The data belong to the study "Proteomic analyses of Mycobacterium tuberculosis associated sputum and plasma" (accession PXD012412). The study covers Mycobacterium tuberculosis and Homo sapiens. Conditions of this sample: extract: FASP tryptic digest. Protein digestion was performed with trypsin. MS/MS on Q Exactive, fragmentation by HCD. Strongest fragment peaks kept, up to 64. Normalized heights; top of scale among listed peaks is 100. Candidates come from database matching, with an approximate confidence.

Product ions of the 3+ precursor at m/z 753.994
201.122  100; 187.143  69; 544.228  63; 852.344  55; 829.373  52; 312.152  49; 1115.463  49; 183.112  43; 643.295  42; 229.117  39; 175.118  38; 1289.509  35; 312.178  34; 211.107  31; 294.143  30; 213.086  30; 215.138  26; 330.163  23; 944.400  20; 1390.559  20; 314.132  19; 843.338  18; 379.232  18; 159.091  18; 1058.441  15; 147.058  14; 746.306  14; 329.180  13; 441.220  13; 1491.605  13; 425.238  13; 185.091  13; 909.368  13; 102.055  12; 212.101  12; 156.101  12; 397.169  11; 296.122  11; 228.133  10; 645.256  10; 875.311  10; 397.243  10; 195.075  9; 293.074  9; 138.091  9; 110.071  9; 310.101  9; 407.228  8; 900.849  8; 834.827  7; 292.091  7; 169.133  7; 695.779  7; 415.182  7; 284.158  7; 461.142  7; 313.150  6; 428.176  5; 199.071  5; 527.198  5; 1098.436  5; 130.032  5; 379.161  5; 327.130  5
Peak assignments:
175.118 → y1
312.178 → y2
441.220 → y3
544.228 → y4
643.295 → y5
829.373 → y6
944.400 → y7
1058.441 → y8
1115.463 → y9
1289.509 → y10
645.256 → y10(2+)
1390.559 → y11
695.779 → y11(2+)
1491.605 → y12
746.306 → y12(2+)
852.344 → y14(2+)
909.368 → y15(2+)
229.117 → b2
330.163 → b3
527.198 → y4-NH3
313.150 → y5-H2O(2+)
1098.436 → y9-NH3
843.338 → y14-H2O(2+)
900.849 → y15-NH3(2+)
211.107 → b2-H2O
312.152 → b3-H2O
425.238 → b4-H2O
102.055 → a1
201.122 → a2
185.091 → int PD-CO
187.143 → int TI-CO
212.101 → int NP
213.086 → int PD
215.138 → int TI
228.133 → int IN
296.122 → int PDT-H2O
314.132 → int PDT
327.130 → int NPD
329.180 → int TIN
415.182 → int PDTT
428.176 → int NPDT
461.142 → int C[Propionamide]GND
110.071 → H immonium
159.091 → W immonium
Candidate sequences:
#1 EVTINPDTTC[Propionamide]GNDWVCEHR (fairly high, 90%)
Molecular formula: C93H142N28O34S2
Theoretical neutral mass: 2258.9685 Da
Bonds covered: 16 of 18
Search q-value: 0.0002